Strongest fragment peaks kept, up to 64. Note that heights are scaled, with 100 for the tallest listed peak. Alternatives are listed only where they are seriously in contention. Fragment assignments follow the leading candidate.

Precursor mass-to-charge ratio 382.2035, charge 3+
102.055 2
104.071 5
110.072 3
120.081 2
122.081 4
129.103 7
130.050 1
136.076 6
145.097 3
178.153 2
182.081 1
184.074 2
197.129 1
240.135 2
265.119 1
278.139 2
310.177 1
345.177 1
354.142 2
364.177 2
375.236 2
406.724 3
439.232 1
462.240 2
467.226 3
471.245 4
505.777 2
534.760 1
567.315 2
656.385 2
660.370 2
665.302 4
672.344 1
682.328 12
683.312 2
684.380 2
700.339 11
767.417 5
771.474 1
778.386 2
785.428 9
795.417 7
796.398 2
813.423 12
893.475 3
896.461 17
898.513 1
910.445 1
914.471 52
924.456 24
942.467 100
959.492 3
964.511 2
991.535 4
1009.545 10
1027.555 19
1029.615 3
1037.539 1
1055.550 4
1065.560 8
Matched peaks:
mz,ion
700.339,b_5+
813.423,b_6+
942.467,b_7+
1055.550,b_8+
682.328,b_5-H2O+
683.312,b_5-NH3+
795.417,b_6-H2O+
796.398,b_6-NH3+
924.456,b_7-H2O+
1037.539,b_8-H2O+
102.055,a_1+
672.344,a_5+
785.428,a_6+
914.471,a_7+
1027.555,a_8+
Top hit: EERERLEIA
Confidence: high
Modified residues: none | Formula: C47H81N15O18 | Precursor mass error: +0.2 ppm | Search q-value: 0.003 | Organism: Homo sapiens | Neutral mass: 1143.589 Da | Order taken from the database: E1-R5

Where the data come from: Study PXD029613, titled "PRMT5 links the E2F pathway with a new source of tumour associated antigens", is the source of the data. Taxon: Homo sapiens. Experimental condition: strain: HCT116; material: colon cancer cells. Protease: none. MS used: Orbitrap Fusion Lumos.